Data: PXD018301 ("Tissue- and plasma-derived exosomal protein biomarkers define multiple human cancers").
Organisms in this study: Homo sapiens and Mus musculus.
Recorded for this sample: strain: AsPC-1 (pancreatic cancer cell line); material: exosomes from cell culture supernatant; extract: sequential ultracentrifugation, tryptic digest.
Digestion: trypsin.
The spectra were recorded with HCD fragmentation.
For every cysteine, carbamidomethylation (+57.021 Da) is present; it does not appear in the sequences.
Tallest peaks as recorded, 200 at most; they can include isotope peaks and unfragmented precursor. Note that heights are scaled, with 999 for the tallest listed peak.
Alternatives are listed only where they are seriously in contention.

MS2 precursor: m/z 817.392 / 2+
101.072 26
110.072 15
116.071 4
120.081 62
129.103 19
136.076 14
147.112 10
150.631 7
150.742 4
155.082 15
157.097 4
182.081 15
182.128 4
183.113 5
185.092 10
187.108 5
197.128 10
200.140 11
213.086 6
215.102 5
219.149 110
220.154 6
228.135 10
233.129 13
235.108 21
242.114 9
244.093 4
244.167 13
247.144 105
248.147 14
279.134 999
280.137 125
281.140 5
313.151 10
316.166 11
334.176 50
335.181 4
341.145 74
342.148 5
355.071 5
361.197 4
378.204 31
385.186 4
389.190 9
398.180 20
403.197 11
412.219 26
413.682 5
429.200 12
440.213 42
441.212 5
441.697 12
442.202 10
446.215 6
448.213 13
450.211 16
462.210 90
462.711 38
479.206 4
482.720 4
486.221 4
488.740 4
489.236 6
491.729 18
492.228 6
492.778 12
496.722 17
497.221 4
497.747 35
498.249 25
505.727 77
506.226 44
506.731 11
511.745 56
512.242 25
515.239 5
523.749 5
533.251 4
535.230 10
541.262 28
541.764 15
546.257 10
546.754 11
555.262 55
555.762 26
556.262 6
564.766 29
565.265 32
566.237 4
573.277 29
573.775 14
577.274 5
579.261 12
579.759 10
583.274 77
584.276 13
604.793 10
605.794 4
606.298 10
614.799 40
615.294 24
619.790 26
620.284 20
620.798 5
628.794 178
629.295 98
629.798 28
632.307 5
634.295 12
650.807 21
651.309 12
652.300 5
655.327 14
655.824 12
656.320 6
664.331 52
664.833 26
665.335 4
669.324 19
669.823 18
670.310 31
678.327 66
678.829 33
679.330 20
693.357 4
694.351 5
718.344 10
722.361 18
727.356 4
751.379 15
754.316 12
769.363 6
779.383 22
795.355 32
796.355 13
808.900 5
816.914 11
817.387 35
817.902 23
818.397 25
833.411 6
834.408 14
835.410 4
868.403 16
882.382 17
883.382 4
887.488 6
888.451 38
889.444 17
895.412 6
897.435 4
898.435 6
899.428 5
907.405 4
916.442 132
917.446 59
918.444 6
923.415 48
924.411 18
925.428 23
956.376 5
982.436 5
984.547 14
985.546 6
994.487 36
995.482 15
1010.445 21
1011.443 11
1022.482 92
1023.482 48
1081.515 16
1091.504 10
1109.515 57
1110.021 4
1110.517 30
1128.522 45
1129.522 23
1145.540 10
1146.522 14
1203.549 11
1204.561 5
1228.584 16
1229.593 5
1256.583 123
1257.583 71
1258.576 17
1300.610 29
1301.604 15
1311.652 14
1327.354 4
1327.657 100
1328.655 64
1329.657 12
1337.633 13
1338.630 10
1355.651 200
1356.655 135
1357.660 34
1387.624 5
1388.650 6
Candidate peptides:
1. VFSPGPHGHPDQVPY (prob. 0.99)
Modifications: none
Explained intensity: 66%
Bond coverage: 11 of 14
Observed mass: 1632.769 Da
Order not fixed by the main ion series: V1-F2, P6-H7, P10-D11
Fragment annotation:
279.13,y2
1355.65,b13
628.79,b12^2+
1356.66,b13 13C
916.44,b9
280.14,y2 13C
1256.58,b12
219.15,a2
247.14,b2
1327.66,a13
629.30,b12^2+ 13C
583.27,int PGPHGH
341.15,int PDQ
1257.58,b12 13C
678.33,b13^2+
1328.66,a13 13C
120.08,imm F
917.45,b9 13C
334.18,b3
1128.52,b11
440.21,int PDQV
888.45,a9
817.39,precursor^2+
1357.66,b13 13C2
678.83,b13^2+ 13C
565.27,b11^2+ 13C
378.20,y3
1300.61,y12
564.77,b11^2+
629.80,b12^2+ 13C2
101.07,imm Q
619.79,b12-H2O^2+
1129.52,b11 13C
779.38,b8
650.81,y12^2+
235.11,int FS
679.33,b13^2+ 13C2
620.28,b12-NH3^2+
669.32,b13-H2O^2+
669.82,b13-H2O^2+ 13C
722.36,b7
1258.58,b12 13C2
1228.58,a12
110.07,imm H
182.08,y1
1301.60,y12 13C
155.08,int PG
248.15,b2 13C
1146.52,y10
136.08,imm Y
584.28,int PGPHGH 13C
1337.63,b13-H2O
429.20,int PHGH
1329.66,a13 13C2
651.31,y12^2+ 13C
316.17,b3-H2O
200.14,int QV-CO
1203.55,y11
228.14,int QV
185.09,int SP
1338.63,b13-H2O 13C
718.34,y6
197.13,int VP
242.11,int SPG
918.44,b9 13C2
220.15,a2 13C
489.24,y4-NH3
446.22,int PGPHG
213.09,int PD
898.44,b9-H2O
342.15,int PDQ 13C
1204.56,y11 13C
1229.59,a12 13C
441.21,int PDQV 13C
281.14,y2 13C2
244.09,int DQ
335.18,b3 13C
157.10,int SP-CO